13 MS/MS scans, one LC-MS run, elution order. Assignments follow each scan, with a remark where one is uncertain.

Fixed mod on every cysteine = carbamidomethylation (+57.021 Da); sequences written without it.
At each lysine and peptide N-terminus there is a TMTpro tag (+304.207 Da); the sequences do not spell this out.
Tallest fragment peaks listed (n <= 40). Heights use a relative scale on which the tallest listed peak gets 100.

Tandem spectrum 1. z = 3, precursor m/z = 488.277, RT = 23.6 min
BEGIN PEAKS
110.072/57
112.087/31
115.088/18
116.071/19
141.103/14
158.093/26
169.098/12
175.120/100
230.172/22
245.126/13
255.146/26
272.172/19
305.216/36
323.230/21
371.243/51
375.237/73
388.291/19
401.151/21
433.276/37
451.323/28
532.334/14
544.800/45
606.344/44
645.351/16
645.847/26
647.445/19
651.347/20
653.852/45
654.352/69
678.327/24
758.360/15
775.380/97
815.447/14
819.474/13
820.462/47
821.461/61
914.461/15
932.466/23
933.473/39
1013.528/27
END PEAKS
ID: QVRPGMDLSR, almost certain
What each peak is: 175.120 = y1+ | 375.237 = y3+ | 678.327 = y6+ | 775.380 = y7+ | 433.276 = b1+ | 544.800 = b7++ | 158.093 = y1-NH3+ | 245.126 = y2-NH3+ | 758.360 = y7-NH3+ | 914.461 = y8-NH3+ | 1013.528 = y9-NH3+ | 401.151 = internal-PGMD | 112.087 = immonium R-NH3 | 305.216 = tag ion

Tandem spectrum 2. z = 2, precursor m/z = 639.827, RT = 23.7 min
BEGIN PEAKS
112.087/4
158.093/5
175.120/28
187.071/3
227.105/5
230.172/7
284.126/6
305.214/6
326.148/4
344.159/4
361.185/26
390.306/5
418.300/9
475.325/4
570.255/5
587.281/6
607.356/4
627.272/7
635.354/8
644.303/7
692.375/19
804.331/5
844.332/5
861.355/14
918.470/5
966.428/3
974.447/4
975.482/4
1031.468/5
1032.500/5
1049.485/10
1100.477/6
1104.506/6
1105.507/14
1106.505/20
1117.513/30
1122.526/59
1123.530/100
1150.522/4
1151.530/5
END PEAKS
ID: LGCGPEGER, almost certain
What each peak is: 175.120 = y1+ | 361.185 = y3+ | 587.281 = y5+ | 644.303 = y6+ | 804.331 = y7+ | 861.355 = y8+ | 418.300 = b1+ | 475.325 = b2+ | 635.354 = b3+ | 692.375 = b4+ | 918.470 = b6+ | 158.093 = y1-NH3+ | 344.159 = y3-NH3+ | 570.255 = y5-NH3+ | 627.272 = y6-NH3+ | 844.332 = y8-NH3+ | 390.306 = a1+ | 607.356 = a3+ | 284.126 = internal-GPE | 112.087 = immonium R-NH3 | 305.214 = tag ion

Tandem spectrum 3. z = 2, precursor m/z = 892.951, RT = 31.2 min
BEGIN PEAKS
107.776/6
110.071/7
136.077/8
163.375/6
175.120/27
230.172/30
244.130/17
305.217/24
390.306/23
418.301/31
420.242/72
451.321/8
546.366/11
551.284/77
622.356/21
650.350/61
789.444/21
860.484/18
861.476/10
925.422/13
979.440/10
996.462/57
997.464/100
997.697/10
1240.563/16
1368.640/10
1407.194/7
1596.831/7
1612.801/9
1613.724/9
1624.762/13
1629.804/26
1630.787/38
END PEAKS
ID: LQAGDAPSMGAGYSR, highly likely
What each peak is: 175.120 = y1+ | 925.422 = y9+ | 996.462 = y10+ | 418.301 = b1+ | 789.444 = b5+ | 860.484 = b6+ | 979.440 = y10-NH3+ | 390.306 = a1+ | 136.077 = immonium Y | 305.217 = tag ion

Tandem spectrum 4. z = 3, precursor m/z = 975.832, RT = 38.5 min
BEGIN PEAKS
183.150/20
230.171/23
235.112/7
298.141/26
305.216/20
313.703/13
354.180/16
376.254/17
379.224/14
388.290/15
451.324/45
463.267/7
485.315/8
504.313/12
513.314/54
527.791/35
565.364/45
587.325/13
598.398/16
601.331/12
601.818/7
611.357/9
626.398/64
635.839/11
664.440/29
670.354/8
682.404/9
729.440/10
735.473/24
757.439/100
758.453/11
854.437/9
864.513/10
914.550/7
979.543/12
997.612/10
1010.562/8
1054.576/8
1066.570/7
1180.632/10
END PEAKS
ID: AHIMPAEFSSCPLNSDEAVNK, almost certain
What each peak is: 451.324 = y1+ | 565.364 = y2+ | 664.440 = y3+ | 735.473 = y4+ | 864.513 = y5+ | 979.543 = y6+ | 1066.570 = y7+ | 1180.632 = y8+ | 376.254 = b1+ | 513.314 = b2+ | 626.398 = b3+ | 313.703 = b3++ | 757.439 = b4+ | 379.224 = b4++ | 463.267 = b6++ | 1054.576 = b7+ | 527.791 = b7++ | 601.331 = b8++ | 635.839 = b9-H2O++ | 485.315 = a2+ | 598.398 = a3+ | 729.440 = a4+ | 298.141 = internal-PAE | 305.216 = tag ion

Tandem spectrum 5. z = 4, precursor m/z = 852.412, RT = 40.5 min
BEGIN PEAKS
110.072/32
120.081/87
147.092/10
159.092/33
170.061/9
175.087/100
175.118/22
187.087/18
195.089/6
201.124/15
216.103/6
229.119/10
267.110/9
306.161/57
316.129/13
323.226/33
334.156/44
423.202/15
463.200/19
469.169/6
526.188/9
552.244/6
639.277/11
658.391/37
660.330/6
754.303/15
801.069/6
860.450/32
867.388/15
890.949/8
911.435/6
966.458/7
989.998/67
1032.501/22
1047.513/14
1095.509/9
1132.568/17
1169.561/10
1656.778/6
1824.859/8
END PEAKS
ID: FWEVISDEHGIDPTGSYHGDSDLQLER, about even
What each peak is: 175.118 = y1+ | 658.391 = y5+ | 860.450 = y7+ | 1032.501 = y9+ | 1169.561 = y10+ | 1656.778 = y15-H2O+ | 423.202 = internal-HGID | 469.169 = internal-SDEH | 110.072 = immonium H | 120.081 = immonium F | 159.092 = immonium W

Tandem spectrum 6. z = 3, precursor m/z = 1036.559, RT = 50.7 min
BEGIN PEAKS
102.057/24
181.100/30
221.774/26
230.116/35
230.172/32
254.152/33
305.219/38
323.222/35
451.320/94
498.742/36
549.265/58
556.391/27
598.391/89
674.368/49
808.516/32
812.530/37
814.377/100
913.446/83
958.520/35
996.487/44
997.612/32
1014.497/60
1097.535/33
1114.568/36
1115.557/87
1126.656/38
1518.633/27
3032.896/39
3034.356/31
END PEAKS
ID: GYCEVTTPTLVQTQVEGGATLFK, highly likely
What each peak is: 451.320 = y1+ | 598.391 = y2+ | 812.530 = y4+ | 997.612 = y7+ | 1126.656 = y8+ | 814.377 = b4+ | 913.446 = b5+ | 1014.497 = b6+ | 1115.557 = b7+ | 996.487 = b6-H2O+ | 1097.535 = b7-H2O+ | 230.116 = internal-QT | 102.057 = immonium E | 305.219 = tag ion

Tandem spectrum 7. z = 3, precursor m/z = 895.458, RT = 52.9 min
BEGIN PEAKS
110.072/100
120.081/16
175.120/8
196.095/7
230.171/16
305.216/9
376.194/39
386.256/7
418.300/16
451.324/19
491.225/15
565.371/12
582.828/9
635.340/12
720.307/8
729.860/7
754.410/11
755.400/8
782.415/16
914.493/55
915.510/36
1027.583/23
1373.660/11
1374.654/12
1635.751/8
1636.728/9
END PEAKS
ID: IFFSDIHFGNIQQINDDGSGR, highly likely
What each peak is: 175.120 = y1+ | 376.194 = y4+ | 491.225 = y5+ | 1373.660 = y13+ | 418.300 = b1+ | 565.371 = b2+ | 914.493 = b5+ | 1027.583 = b6+ | 582.828 = b7++ | 110.072 = immonium H | 120.081 = immonium F | 305.216 = tag ion | 1374.654 = y13+ M+1

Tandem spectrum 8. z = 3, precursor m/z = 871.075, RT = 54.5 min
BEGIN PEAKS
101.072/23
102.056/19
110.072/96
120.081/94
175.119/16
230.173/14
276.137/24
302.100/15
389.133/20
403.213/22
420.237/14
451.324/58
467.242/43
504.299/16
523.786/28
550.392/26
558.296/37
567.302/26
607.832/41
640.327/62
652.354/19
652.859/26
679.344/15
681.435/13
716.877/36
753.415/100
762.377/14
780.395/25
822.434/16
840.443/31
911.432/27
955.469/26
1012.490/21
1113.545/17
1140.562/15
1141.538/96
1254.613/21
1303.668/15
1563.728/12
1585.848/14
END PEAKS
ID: NMETMHMEYFEEAVNYLR, highly likely
What each peak is: 175.119 = y1+ | 1140.562 = y9+ | 1563.728 = y12+ | 679.344 = b3+ | 780.395 = b4+ | 911.432 = b5+ | 762.377 = b4-H2O+ | 102.056 = immonium E | 110.072 = immonium H | 120.081 = immonium F

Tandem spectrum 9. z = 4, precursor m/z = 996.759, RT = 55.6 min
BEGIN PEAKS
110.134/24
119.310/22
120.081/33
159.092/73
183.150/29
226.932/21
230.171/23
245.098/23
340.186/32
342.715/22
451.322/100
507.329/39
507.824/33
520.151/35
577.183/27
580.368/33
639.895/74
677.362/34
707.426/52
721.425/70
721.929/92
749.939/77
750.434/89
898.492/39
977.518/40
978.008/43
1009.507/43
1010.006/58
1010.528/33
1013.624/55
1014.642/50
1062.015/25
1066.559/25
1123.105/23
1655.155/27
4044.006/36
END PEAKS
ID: FKEPPAYGPM(+15.99)CDILWSDPLEDFGNEK, highly likely
What each peak is: 451.322 = y1+ | 580.368 = y2+ | 898.492 = y5+ | 1013.624 = b3+ | 507.329 = b3++ | 639.895 = b6++ | 721.425 = b7++ | 749.939 = b8++ | 1009.507 = b12++ | 340.186 = internal-PLE | 120.081 = immonium F | 159.092 = immonium W | 721.929 = b7++ M+1 | 750.434 = b8++ M+1 | 1010.006 = b12++ M+1

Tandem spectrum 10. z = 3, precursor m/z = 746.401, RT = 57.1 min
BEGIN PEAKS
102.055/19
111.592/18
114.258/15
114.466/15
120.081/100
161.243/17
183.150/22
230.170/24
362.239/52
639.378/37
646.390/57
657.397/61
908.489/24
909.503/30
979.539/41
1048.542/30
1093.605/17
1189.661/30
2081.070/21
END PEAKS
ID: GPPTFEDPLAFDGLSLTR, highly likely
What each peak is: 646.390 = y6+ | 908.489 = y8+ | 979.539 = y9+ | 1189.661 = y11+ | 362.239 = b1+ | 657.397 = b4+ | 1048.542 = b7+ | 639.378 = b4-H2O+ | 102.055 = immonium E | 120.081 = immonium F

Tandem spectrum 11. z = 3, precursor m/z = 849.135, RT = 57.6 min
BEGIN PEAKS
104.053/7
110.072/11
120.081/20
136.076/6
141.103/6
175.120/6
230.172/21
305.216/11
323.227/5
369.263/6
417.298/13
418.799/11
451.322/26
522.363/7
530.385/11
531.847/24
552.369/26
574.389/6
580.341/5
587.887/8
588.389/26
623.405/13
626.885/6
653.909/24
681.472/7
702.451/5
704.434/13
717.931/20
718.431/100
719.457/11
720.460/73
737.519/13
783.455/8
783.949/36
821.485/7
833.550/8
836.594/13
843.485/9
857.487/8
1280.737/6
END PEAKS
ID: QFIAGLTELNDSPVPLELER, about even; else EEGGTYWSRVSRAPITK, less likely
Another sequence also explains some of the peaks.
What each peak is, taking the likeliest candidate: 175.120 = y1+ | 580.341 = b2+ | 821.485 = b5+ | 120.081 = immonium F | 305.216 = tag ion

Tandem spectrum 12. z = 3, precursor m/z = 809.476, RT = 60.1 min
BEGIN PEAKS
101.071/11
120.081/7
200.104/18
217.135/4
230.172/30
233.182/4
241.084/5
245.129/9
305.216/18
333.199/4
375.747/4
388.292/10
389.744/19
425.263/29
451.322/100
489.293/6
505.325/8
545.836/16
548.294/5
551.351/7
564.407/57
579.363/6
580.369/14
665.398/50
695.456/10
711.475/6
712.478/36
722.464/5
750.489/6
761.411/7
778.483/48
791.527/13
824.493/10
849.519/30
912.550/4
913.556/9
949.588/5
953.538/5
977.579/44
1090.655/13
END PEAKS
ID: FVGGIAQIIAAQEEMLK, almost certain
What each peak is: 451.322 = y1+ | 564.407 = y2+ | 824.493 = y4+ | 953.538 = y5+ | 551.351 = b2+ | 665.398 = b4+ | 778.483 = b5+ | 849.519 = b6+ | 977.579 = b7+ | 1090.655 = b8+ | 750.489 = a5+ | 949.588 = a7+ | 200.104 = internal-AQ | 101.071 = immonium Q | 120.081 = immonium F | 305.216 = tag ion

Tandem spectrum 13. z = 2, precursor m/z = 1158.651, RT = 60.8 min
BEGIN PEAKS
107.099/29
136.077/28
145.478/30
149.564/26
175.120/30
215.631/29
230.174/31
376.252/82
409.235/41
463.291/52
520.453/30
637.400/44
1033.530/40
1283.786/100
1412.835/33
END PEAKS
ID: ASPESQEPLIQLVQAFVR, highly likely
What each peak is: 175.120 = y1+ | 1283.786 = y11+ | 1412.835 = y12+ | 376.252 = b1+ | 463.291 = b2+ | 1033.530 = b7+

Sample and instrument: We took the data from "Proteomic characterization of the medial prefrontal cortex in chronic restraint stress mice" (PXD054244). Sample organism: Mus musculus. Medial prefrontal cortex lysed in SDS buffer with protease inhibitors, reduced with DTT, alkylated with iodoacetamide, acetone precipitated, digested, TMT labelled; LC-MS/MS on Orbitrap Fusion Lumos. Sample details: material: medial prefrontal cortex. Peptides were produced with trypsin as the protease. MS instrument: Orbitrap Fusion Lumos.